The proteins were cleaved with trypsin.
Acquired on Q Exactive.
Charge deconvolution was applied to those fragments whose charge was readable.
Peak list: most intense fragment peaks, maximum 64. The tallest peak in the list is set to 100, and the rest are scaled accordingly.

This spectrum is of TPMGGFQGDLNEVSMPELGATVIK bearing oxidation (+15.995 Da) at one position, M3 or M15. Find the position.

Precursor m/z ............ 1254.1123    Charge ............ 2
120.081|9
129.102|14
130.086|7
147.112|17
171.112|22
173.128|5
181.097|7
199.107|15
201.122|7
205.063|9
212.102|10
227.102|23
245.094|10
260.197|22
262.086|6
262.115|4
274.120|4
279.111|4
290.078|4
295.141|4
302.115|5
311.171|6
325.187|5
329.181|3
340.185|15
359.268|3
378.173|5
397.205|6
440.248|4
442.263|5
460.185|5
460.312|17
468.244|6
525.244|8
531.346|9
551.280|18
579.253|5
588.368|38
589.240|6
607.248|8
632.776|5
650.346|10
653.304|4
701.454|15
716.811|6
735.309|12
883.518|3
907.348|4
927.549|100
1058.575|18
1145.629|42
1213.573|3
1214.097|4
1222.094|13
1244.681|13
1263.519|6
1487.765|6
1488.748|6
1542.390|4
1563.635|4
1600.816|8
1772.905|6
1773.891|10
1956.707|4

Fits M3, not M15: y10 at 1058.575, y11 at 1145.629 and y12 at 1244.681. The modification resides on M3; written in full, TPM[Oxidation]GGFQGDLNEVSMPELGATVIK.

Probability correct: 0.99
Fragment ions: F immonium = 120.081 | y1-H2O = 129.102 | y1-NH3 = 130.086 | y1 = 147.112 | a2 = 171.112 | int. TV-CO = 173.128 | b2-H2O = 181.097 | b2 = 199.107 | int. TV = 201.122 | int. M[Oxidation]G = 205.063 | int. PE = 227.102 | int. PM[Oxidation] = 245.094 | y2 = 260.197 | int. M[Oxidation]GG = 262.086 | int. GGF = 262.115 | int. PM[Oxidation]G = 302.115 | int. GATV = 329.181 | int. PEL = 340.185 | y3 = 359.268 | int. PELG = 397.205 | b5 = 460.185 | y4 = 460.312 | int. PELGA = 468.244 | y5 = 531.346 | y6 = 588.368 | b6-H2O = 589.240 | b6 = 607.248 | y7 = 701.454 | b7 = 735.309 | b9 = 907.348 | y9 = 927.549 | y10 = 1058.575 | y11 = 1145.629 | y12 = 1244.681 | b12 = 1263.519 | y14 = 1487.765 | b15-NH3 = 1563.635 | y17 = 1772.905